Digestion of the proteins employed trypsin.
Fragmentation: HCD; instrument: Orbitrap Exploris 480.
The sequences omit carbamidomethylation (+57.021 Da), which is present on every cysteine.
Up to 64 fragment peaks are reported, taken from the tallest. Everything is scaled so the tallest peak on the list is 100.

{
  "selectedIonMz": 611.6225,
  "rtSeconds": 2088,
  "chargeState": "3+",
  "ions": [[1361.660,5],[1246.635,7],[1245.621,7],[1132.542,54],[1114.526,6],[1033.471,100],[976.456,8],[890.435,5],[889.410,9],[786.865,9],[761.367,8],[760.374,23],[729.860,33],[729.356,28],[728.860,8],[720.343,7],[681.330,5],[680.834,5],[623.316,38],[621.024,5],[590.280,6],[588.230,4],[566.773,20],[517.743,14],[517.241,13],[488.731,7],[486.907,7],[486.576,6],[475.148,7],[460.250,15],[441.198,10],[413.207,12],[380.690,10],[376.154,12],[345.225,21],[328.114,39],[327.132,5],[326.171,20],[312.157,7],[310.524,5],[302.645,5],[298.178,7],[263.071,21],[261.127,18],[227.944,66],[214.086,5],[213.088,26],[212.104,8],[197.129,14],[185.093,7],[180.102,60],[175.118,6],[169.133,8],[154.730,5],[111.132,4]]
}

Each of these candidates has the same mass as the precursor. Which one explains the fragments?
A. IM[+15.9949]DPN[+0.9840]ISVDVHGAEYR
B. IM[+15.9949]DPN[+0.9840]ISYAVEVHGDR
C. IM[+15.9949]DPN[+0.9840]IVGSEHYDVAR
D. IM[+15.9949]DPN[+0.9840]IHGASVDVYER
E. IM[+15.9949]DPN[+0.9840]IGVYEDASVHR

Candidate C.

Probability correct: 98%
Ion assignments: y(9) at 1033.471; y(10) at 1132.542; int(DPN[+0.9840]) at 328.114; y(5) at 623.316; y(13)++ 13C at 729.860; y(13)++ at 729.356; int(DP) at 213.088; y(6) at 760.374; int(M[+15.9949]D) at 263.071; y(3) at 345.225; int(PN[+0.9840]I) at 326.171; y(10)++ at 566.773; b(2) at 261.127; y(4) at 460.250; b(2)-CH4SO at 197.129; y(9)++ 13C at 517.743; y(9)++ at 517.241; b(3) at 376.154; int(DPN[+0.9840]I) at 441.198; y(6)++ at 380.690; y(7) at 889.410; y(14)++ at 786.865; y(8) at 976.456; int(DP-CO) at 185.093; int(M[+15.9949]DPN[+0.9840]) at 475.148; y(11) 13C at 1246.635; y(13)+++ 13C at 486.907; y(11) at 1245.621; y(8)++ at 488.731; y(13)-H2O++ at 720.343; y(5)++ at 312.157; y(13)+++ at 486.576; y(1) at 175.118; y(10)-H2O at 1114.526; y(12)++ 13C at 681.330; y(12)++ at 680.834; b(5) at 588.230